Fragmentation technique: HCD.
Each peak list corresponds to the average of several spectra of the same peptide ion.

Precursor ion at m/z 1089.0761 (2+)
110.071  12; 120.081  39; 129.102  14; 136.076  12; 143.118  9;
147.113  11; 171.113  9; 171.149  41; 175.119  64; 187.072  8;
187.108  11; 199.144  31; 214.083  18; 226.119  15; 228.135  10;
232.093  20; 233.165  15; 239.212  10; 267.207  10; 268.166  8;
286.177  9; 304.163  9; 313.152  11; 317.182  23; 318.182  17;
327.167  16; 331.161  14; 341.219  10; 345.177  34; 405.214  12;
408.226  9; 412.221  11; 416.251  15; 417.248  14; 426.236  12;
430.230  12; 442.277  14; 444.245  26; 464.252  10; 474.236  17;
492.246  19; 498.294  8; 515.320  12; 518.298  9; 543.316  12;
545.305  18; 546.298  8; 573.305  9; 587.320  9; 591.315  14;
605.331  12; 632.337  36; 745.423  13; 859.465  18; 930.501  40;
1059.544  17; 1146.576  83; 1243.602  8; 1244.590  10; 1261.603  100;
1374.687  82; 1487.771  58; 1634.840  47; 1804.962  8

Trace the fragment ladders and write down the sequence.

Taking the precursor at m/z 1089.0761 with its charge of 2+, we get a neutral mass of 2176.138 Da.

The y series goes from the C-terminus, and its starting value is water plus a proton (19.018):
y1 175.119: +156.101 = R
y2 304.163: +129.044 = E
y3 417.248: +113.085 = L/I
y ion 545.305: +128.057 = a gap consistent with Q, or A + G
y ion 632.337: +87.032 = S
y ion 745.423: +113.086 = L/I
y ion 859.465: +114.042 = N
y ion 930.501: +71.036 = A
y ion 1059.544: +129.043 = E
y ion 1146.576: +87.032 = S
y ion 1261.603: +115.027 = D
y ion 1374.687: +113.084 = L/I
y ion 1487.771: +113.084 = L/I
y ion 1634.840: +147.069 = F
The gap from the last y ion to the whole peptide (MH+) is 542.30, which corresponds to a gap that this step does not resolve

From a start of one proton (1.007), the b ions read from the N-terminal end:
b2 199.144: +198.137 = a gap consistent with V + V
b3 286.177: +87.033 = S
b5 430.230: +144.053 = a gap consistent with G + S
b6 543.316: +113.086 = L/I

These steps get as far as [198.137]S[144.053]LFLLDSEANLS[128.057]LER, leaving the gaps open. I and L are not distinguished.

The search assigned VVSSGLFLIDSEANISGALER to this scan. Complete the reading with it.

198.137 = VV (calculated 198.137)
144.053 = SG (calculated 144.053)
128.057 = GA (calculated 128.059)
Whole peptide: calculated 2176.138 Da, measured 2176.138.

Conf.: 0.99
Ion assignments: 1261.603 is y12, 1146.576 is y11, 1374.687 is y13, 175.119 is y1, 1487.771 is y14, 1634.840 is y15, 171.149 is a2, 930.501 is y9, 120.081 is imm(F), 632.337 is y6, 345.177 is SSGL internal, 199.144 is b2, 232.093 is SSG internal, 545.305 is y5, 214.083 is SSG-H2O internal, 859.465 is y8, 318.182 is GLF internal, 1059.544 is y10, 331.161 is VSSG internal, 417.248 is y3, 745.423 is y7, 405.214 is SGLF internal, 430.230 is b5, 543.316 is b6, 515.320 is a6, 412.221 is b5-H2O, 187.108 is VS internal, 1244.590 is y12-H2O isotope, 228.135 is NI internal, 304.163 is y2, 286.177 is b3, 143.118 is GL-CO internal, 171.113 is GL internal, 1243.602 is y12-H2O, 268.166 is b3-H2O